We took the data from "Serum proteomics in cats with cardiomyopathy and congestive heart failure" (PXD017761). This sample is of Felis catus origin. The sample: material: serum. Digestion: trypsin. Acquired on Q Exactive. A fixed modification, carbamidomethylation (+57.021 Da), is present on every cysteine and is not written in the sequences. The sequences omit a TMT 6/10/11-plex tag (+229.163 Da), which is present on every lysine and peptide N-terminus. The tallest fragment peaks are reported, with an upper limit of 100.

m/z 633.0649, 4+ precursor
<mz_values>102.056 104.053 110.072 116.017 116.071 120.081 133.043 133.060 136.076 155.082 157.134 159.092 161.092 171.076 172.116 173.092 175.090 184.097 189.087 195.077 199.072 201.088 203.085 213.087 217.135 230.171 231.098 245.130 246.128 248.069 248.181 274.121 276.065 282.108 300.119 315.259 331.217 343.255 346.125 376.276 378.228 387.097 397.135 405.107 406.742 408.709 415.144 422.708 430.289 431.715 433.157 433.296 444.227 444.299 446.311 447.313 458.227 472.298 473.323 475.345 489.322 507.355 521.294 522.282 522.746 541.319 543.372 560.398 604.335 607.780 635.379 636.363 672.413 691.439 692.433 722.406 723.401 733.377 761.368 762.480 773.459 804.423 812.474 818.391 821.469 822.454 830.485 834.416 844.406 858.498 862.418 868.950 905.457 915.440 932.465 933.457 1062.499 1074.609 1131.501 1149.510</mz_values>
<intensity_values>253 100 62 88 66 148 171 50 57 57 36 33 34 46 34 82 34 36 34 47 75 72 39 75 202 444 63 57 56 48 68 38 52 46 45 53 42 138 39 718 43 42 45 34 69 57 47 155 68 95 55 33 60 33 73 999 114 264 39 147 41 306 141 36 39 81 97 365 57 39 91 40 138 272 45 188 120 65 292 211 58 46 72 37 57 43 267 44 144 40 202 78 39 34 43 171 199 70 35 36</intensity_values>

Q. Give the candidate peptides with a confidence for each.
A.
#1 IECETAESTEDCIAMIAK (confident)

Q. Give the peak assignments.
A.
376.276 → y1
447.313 → y2
560.398 → y3
691.439 → y4
762.480 → y5
834.416 → y13(2+)
343.255 → b1
472.298 → b2
761.368 → b4
862.418 → b5
933.457 → b6
1062.499 → b7
430.289 → y2-NH3
543.372 → y3-NH3
844.406 → b5-H2O
915.440 → b6-H2O
315.259 → a1
444.299 → a2
604.335 → a3
733.377 → a4
905.457 → a6
155.082 → int. TA-H2O
161.092 → int. ST-CO
171.076 → int. ST-H2O
173.092 → int. TA
175.090 → int. AM-CO
189.087 → int. ST
201.088 → int. AE
203.085 → int. AM
213.087 → int. ET-H2O
217.135 → int. MI-CO
231.098 → int. ET
245.130 → int. MI
246.128 → int. CI-CO
248.069 → int. DC-CO
274.121 → int. CI
276.065 → int. DC
346.125 → int. TED
387.097 → int. EDC-H2O
405.107 → int. EDC
433.157 → int. STED
102.056 → imm E
104.053 → imm M
133.043 → imm C(cam)
230.171 → whole tag

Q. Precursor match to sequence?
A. A theoretical m/z of 633.0626 puts the error at +3.6 ppm.

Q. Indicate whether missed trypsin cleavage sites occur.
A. Zero.